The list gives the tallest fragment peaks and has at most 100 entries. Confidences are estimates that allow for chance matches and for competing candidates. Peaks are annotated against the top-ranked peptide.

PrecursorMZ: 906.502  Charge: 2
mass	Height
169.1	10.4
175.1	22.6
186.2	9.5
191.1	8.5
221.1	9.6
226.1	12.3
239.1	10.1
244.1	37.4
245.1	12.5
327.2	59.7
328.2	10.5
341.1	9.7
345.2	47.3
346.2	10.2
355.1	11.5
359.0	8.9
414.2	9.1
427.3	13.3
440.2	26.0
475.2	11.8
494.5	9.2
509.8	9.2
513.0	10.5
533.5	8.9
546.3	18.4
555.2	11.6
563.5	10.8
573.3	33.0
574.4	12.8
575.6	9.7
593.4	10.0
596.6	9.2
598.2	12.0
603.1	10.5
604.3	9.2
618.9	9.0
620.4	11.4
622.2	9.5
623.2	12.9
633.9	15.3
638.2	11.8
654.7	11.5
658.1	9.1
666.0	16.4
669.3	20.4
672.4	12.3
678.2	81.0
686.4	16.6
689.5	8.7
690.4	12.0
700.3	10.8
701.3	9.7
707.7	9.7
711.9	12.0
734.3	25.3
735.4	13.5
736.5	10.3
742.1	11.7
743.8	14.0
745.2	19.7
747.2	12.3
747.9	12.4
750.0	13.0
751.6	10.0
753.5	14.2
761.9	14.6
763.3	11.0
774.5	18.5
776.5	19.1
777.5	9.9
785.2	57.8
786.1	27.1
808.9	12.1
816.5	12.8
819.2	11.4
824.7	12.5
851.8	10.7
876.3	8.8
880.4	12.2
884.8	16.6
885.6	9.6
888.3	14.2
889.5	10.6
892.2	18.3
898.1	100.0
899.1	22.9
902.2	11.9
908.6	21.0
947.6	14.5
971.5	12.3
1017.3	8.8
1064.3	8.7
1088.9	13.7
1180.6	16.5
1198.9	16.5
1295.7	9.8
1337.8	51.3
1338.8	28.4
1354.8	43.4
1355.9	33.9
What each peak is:
  175.1 y1
  546.3 y4
  1354.8 y12
  678.2 y12^2+
  785.2 y14^2+
  244.1 b2
  345.2 b3
  555.2 b5
  971.5 y8-NH3
  226.1 b2-H2O
  327.2 b3-H2O
  440.2 b4-H2O
  1355.9 y12 isotope
Best candidate: NETIPAVVLLSEQSRR
Est. probability: 0.99
Close rivals: none close
PTMs: none | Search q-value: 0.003 | Source protein: Heat shock protein Hsp90 (Ccel_0492, B8I6I2) | Residues the ladder does not order: N1-E2, A6-E12, Q13-R15

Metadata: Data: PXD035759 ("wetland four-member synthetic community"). Experimental condition: organism: Ruminiclostridium cellulolyticum + Desulfovibrio vulgaris + Methanospirillum hungatei + Methanosaeta concilii; strain: H10 + Hildenborough + JF-1 + GP6; material: cells (quad-culture cell pellet); medium: modified VM medium with 10 g/L cellulose. Proteolytic enzyme: trypsin. Mass spectrometer LTQ Orbitrap Elite, fragmentation HCD. MS2 resolution: low (0.5 m/z tolerance).